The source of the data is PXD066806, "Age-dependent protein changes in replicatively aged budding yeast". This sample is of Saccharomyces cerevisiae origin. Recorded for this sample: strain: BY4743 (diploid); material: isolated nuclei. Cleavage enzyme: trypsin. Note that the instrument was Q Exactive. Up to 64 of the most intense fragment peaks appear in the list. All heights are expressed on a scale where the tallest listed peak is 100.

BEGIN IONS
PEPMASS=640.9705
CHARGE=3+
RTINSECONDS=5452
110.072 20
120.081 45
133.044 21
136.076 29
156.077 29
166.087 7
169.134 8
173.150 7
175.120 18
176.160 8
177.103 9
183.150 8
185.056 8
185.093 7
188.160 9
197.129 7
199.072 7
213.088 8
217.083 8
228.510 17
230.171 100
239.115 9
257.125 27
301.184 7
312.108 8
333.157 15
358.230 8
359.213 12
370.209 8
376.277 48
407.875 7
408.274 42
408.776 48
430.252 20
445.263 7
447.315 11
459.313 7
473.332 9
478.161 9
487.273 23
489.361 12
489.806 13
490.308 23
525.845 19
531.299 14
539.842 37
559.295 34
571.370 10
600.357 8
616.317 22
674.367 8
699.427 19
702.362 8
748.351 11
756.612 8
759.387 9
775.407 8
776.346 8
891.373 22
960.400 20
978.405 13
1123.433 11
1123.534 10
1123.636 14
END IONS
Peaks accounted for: [(156.077, "y1"), (257.125, "y2"), (370.209, "y3"), (702.362, "y6"), (359.213, "b1"), (430.252, "b2"), (559.295, "b3"), (616.317, "b4"), (776.346, "b5"), (891.373, "b6"), (978.405, "b7"), (239.115, "y2-H2O"), (960.400, "b7-H2O"), (531.299, "a3"), (748.351, "a5"), (333.157, "int QGF"), (110.072, "imm(H)"), (120.081, "imm(F)"), (133.044, "imm(C(cam))"), (230.171, "tag ion")]
Peptide matches:
1) [TMT6plex]-EAEGC[Carbamidomethyl]DSLQGFQITH (99%)
Calculated mass: 1919.8886 Da | Share of listed intensity explained: 43% | Taxon: Saccharomyces cerevisiae | Specificity: one end was not made by the enzyme | Order not shown by the fragments: L8-Q9, G10-Q12